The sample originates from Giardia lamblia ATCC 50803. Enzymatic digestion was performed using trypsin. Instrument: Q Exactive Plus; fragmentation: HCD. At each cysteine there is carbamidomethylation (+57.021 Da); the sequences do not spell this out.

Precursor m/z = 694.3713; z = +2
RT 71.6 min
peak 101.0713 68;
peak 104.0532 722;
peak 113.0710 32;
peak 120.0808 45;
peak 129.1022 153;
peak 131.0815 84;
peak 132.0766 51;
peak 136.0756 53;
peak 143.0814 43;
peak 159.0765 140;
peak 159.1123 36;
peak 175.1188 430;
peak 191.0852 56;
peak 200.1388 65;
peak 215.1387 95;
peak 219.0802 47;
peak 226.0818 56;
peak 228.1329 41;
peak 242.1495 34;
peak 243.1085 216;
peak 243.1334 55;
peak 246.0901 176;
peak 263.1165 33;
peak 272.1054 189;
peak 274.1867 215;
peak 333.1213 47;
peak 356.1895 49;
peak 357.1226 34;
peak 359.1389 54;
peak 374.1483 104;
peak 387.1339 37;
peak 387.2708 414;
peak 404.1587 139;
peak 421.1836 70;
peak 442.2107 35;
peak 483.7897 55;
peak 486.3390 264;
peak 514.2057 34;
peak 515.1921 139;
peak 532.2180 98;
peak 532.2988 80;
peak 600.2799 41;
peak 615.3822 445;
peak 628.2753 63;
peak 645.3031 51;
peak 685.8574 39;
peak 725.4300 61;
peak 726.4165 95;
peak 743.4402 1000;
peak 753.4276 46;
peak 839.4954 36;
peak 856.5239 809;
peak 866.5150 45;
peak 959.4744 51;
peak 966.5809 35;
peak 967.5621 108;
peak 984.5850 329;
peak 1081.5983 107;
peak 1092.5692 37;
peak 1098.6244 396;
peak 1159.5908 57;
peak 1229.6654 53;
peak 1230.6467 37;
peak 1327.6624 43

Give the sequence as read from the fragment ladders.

The precursor has m/z 694.3713 and charge 2+, which gives a neutral mass of 1386.728 Da.

y-ion series, C-terminus onward, starting at 19.018 (water plus a proton):
y1 175.1188: +156.1010 = R
y2 274.1867: +99.0679 = V
y3 387.2708: +113.0841 = L/I
y4 486.3390: +99.0682 = V
y5 615.3822: +129.0432 = E
y6 743.4402: +128.0580 = Q
y7 856.5239: +113.0837 = L/I
y8 984.5850: +128.0611 = Q
y9 1098.6244: +114.0394 = N
y10 1229.6654: +131.0410 = M
Last y -> MH+ (whole peptide): 158.07 = a gap consistent with A + S, or G + T

b series, read from the N-terminus, starting from a proton (1.007):
b2 159.0765: +158.0692 = a gap consistent with A + S, or G + T
b4 404.1587: +245.0822 = a gap consistent with M + N
b5 532.2180: +128.0593 = Q
b6 645.3031: +113.0851 = L/I

What the steps support is {158.0692}MNQLQEVLVR; they leave the rest open. Read L as L or I.

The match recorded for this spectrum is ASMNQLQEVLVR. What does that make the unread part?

158.0692 Da is AS, whose residues add up to 158.069.
Whole peptide: calculated 1386.729 Da, measured 1386.728.

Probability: 99%
Labelled peaks: 175.1188 = y1+ | 274.1867 = y2+ | 387.2708 = y3+ | 486.3390 = y4+ | 615.3822 = y5+ | 743.4402 = y6+ | 856.5239 = y7+ | 984.5850 = y8+ | 1098.6244 = y9+ | 1229.6654 = y10+ | 159.0765 = b2+ | 404.1587 = b4+ | 532.2180 = b5+ | 645.3031 = b6+ | 725.4300 = y6-H2O+ | 726.4165 = y6-NH3+ | 839.4954 = y7-NH3+ | 966.5809 = y8-H2O+ | 967.5621 = y8-NH3+ | 483.7897 = y8-H2O++ | 1081.5983 = y9-NH3+ | 272.1054 = b3-H2O+ | 387.1339 = b4-NH3+ | 514.2057 = b5-H2O+ | 515.1921 = b5-NH3+ | 628.2753 = b6-NH3+ | 131.0815 = a2+ | 685.8574 = prec-NH3++ | 191.0852 = int. SM-CO | 219.0802 = int. SM | 242.1495 = int. QL | 243.1085 = int. NQ | 246.0901 = int. MN | 333.1213 = int. SMN | 356.1895 = int. NQL | 374.1483 = int. MNQ | 101.0713 = immonium Q | 104.0532 = immonium M